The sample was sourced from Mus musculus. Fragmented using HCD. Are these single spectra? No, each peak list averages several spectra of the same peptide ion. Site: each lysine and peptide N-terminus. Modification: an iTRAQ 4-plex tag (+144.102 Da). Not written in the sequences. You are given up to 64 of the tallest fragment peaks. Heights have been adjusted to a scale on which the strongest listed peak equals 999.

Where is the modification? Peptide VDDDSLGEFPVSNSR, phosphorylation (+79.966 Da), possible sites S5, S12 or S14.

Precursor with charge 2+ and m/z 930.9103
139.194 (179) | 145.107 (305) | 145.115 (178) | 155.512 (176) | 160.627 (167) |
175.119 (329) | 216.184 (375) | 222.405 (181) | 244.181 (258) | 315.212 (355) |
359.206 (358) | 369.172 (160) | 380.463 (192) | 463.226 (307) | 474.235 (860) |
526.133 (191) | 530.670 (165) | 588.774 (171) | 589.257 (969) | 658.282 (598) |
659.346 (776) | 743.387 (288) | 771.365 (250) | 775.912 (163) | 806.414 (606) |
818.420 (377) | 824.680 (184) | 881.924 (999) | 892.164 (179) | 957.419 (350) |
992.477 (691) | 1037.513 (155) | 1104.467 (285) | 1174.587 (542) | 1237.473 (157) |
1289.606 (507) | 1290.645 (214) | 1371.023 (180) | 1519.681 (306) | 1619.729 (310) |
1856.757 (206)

The residue carrying it is S5: VDDDS(+79.97)LGEFPVSNSR. A fit to y(6) at 659.346, y(7) at 806.414 and y(9) at 992.477 is obtained with S5 and not with S12. Modification at S5 explains y(6) at 659.346, y(7) at 806.414 and y(9) at 992.477; modification at S14 does not.

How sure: 99%
What each peak is:
p-H3PO4^2	881.924
b(4)	589.257
b(3)	474.235
y(6)	659.346
y(9)	992.477
y(7)	806.414
b(5)-H3PO4	658.282
y(11)-H3PO4	1174.587
y(12)-H3PO4	1289.606
a(1)	216.184
b(2)	359.206
b(8)-H3PO4	957.419
y(1)	175.119
y(4)	463.226
y(14)-H3PO4	1519.681
whole tag	145.107
b(1)	244.181
b(6)-H3PO4	771.365